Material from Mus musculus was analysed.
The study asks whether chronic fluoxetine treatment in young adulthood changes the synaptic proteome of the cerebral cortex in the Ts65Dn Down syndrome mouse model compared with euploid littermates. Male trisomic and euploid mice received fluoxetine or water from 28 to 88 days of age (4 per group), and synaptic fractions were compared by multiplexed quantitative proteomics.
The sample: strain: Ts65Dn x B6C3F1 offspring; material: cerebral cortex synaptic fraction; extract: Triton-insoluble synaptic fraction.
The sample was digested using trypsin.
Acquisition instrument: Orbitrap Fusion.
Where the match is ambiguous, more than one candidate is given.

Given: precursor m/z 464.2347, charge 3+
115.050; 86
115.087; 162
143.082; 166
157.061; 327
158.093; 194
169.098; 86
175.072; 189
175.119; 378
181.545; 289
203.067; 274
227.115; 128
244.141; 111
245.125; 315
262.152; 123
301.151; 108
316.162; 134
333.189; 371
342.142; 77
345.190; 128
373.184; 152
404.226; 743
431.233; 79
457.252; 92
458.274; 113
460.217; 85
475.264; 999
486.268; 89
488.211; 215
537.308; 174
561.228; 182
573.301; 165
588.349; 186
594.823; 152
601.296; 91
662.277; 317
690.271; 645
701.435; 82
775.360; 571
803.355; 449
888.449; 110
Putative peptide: SDDSRELIAAASR
Conf.: very strong, 99%
Modifications: none
Elemental formula: C55H95N19O23
Calculated mass: 1389.6848 Da
Precursor error: -1.8 ppm
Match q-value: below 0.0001
Annotated peaks: internal AA-CO at 115.087, internal AA at 143.082, y1-NH3 at 158.093, a2 at 175.072, y1 at 175.119, b2 at 203.067, y2-H2O at 244.141, y2-NH3 at 245.125, y2 at 262.152, internal AAAS at 301.151, y3-NH3 at 316.162, y3 at 333.189, internal SRE at 373.184, y4 at 404.226, y5-H2O at 457.252, y5 at 475.264, internal SREL at 486.268, internal DSRE at 488.211, y10^2+ at 537.308, b5 at 561.228, y6 at 588.349, y11^2+ at 594.823, a6 at 662.277, b6 at 690.271, y7 at 701.435, a7 at 775.360, b7 at 803.355